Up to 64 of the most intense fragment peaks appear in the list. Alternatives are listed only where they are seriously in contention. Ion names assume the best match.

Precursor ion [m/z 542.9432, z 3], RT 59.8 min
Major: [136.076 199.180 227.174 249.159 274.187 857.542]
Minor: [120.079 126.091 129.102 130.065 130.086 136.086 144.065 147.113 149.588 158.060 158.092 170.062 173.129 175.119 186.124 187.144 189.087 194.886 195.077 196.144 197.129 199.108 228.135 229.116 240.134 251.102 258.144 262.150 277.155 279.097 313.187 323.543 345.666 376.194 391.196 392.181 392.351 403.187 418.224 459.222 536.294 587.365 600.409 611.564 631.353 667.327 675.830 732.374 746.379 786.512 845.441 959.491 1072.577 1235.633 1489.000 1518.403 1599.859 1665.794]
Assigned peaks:
mz,ion
175.119,y_1
274.187,y_2
631.353,y_5
746.379,y_6
845.441,y_7
959.491,y_8
1072.577,y_9
1235.633,y_10
675.830,y_11++
732.374,y_12++
277.155,b_2
392.181,b_3
158.092,y_1-NH3
667.327,y_11-NH3++
249.159,a_2
228.135,int. LN
251.102,int. DY-CO
279.097,int. DY
391.196,int. YLN
136.076,imm(Y)
What it could be:
* YLDYLNVDKNDVR (confidence 99%)
PTMs: none
Chemical formula: C72H111N19O24
Share of listed intensity explained: 57%
Bond coverage: 10 of 12
Source protein: Alkaline phosphatase, putative (PF3D7_0912400, Q8I328)
Position in protein: 128-140
Taxon: Plasmodium falciparum
Neutral mass: 1625.808 Da
Stretches of unproven order: K9-D11

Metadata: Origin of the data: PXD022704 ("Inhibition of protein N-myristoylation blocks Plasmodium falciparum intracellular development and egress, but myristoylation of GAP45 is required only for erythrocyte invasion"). Organism: Plasmodium falciparum 3D7. The study tests how inhibiting N-myristoyltransferase with IMP-1002 during schizogony affects protein myristoylation in synchronized blood-stage Plasmodium falciparum. Parasites were metabolically labelled with the myristic acid analogue YnMyr for 11 hours (34 to 45 hours post-invasion) in the presence of IMP-1002 or DMSO. Labelled proteins were click-tagged, enriched on neutravidin and quantified label-free, with 3 biological replicates each injected 3 times. The proteins underwent trypsin digestion. Measurements were performed with Q Exactive as the instrument.